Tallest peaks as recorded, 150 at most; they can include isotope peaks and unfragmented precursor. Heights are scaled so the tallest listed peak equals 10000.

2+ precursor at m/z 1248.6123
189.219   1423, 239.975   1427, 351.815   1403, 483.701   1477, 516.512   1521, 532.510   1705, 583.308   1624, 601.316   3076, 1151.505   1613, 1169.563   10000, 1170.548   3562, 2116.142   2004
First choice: STIEAVLEENQLPAESAEQFYK
Confidence in the match: 0.60
Could also be: another sequence or form, probability 0.40
Observed mass: 2495.210 Da
Peak assignments: [(583.31, "b6-18"), (601.32, "b6"), (1169.56, "y10")]

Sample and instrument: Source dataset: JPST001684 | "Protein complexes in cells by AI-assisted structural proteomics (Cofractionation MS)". The material is from Bacillus subtilis subsp. subtilis str. 168. The sample: strain: 168. The proteins were cleaved with trypsin. Recorded on Q Exactive.